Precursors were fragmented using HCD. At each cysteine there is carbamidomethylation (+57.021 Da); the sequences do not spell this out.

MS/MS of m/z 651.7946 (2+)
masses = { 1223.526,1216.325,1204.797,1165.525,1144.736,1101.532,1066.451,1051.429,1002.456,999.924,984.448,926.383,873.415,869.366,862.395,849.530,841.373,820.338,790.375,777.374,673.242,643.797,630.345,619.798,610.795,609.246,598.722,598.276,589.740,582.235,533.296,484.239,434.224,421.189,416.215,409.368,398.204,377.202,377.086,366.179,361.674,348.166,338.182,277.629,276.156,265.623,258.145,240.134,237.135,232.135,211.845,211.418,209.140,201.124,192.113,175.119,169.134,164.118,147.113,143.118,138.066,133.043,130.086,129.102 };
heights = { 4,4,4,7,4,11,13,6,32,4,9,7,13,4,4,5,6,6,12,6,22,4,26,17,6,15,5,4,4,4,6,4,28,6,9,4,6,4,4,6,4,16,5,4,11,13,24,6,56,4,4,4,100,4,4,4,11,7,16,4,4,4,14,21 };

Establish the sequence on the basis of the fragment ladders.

The precursor is at m/z 651.7946, its charge is 2+, and its neutral mass is 1301.575 Da.

Beginning at water plus a proton (19.018), read the y ions from the C-terminus:
y1 147.113: +128.095 = K
y2 276.156: +129.043 = E
y3 377.202: +101.046 = T
y4 434.224: +57.022 = G
y5 533.296: +99.072 = V
y6 630.345: +97.049 = P
y7 790.375: +160.030 = C(+57.02)
y9 1066.451: +276.076 = a mass that would fit E + M(+15.99)
y10 1165.525: +99.074 = V
MH+ - last y ion: 137.06 = H

The b series is read from the N-terminus and starts from a proton (1.007):
b2 237.135: +236.128 = a mass that would fit H + V
b3 366.179: +129.044 = E
b5 673.242: +307.063 = a mass that would fit C(+57.02) + M(+15.99)
b7 869.366: +196.124 = a mass that would fit P + V
b8 926.383: +57.017 = G
(MH+ - H2O) less the final b ion: 358.19 = an unassigned stretch

Across the two ladders, b 366.179 to the complement of y 790.375: 147.04 = M(+15.99)

The matched peptide reads HVEM[+15.9949]CPVGTEK and has a calculated mass of 1301.574 Da.

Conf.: 99%
Peak identities:
- 129.102: y1-H2O
- 130.086: y1-NH3
- 133.043: imm C(cam)
- 147.113: y1
- 209.140: a2
- 237.135: b2
- 258.145: y2-H2O
- 276.156: y2
- 338.182: a3
- 348.166: b3-H2O
- 366.179: b3
- 377.202: y3
- 416.215: y4-H2O
- 434.224: y4
- 484.239: int PVGTE
- 533.296: y5
- 609.246: b5-CH4SO
- 619.798: prec-CH4SO²⁺
- 630.345: y6
- 673.242: b5
- 790.375: y7
- 841.373: a7
- 869.366: b7
- 873.415: y8-CH4SO
- 926.383: b8
- 1002.456: y9-CH4SO
- 1066.451: y9
- 1165.525: y10